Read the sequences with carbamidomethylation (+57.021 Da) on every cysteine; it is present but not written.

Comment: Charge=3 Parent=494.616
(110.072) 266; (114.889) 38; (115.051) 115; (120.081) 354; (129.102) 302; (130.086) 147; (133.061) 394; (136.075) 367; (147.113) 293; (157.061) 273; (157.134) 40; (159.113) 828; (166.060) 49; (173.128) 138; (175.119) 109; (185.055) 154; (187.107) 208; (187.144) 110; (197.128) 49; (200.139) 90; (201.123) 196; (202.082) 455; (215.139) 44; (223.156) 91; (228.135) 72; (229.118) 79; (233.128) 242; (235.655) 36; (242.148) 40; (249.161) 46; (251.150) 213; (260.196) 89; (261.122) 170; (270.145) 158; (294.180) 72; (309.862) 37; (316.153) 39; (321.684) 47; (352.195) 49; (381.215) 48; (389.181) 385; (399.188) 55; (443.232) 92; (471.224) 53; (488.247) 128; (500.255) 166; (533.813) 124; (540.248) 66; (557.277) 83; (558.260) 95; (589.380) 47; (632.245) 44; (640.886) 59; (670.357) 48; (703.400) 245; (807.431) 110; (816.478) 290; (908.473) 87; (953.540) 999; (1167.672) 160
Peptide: SNITIHLDSGALLK
Probability: 99%
Next best: n/a
PTMs: none | Molecular formula: C65H112N18O21 | Share of listed intensity explained: 39% | Bonds covered: 9 of 13
Ion assignments:
- immonium H, 110.072
- y1-H2O, 129.102
- y1-NH3, 130.086
- y1, 147.113
- b2-NH3, 185.055
- y3++, 187.144
- b2, 202.082
- int GAL, 242.148
- y2, 260.196
- int TIH, 352.195
- b7-H2O++, 381.215
- b4-NH3, 399.188
- y10++, 533.813
- y12++, 640.886
- y7, 703.400
- y8, 816.478
- y9, 953.540
- y11, 1167.672

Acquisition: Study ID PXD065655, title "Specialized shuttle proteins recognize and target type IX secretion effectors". In terms of species, the sample is from Flavobacterium johnsoniae. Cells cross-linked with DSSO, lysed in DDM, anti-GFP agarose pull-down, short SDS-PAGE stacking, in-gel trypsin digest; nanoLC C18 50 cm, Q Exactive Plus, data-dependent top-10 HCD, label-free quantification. Experimental condition: strain: CJ1827 (streptomycin-resistant derivative of ATCC 17061); material: cell lysate; medium: Casitone Yeast Extract (CYE); extract: anti-GFP co-immunoprecipitation after DSSO cross-linking. enzyme=trypsin. These spectra were measured on Q Exactive Plus. These are deconvoluted peaks, so an ion of higher charge, the precursor included, can appear at its 1+ m/z.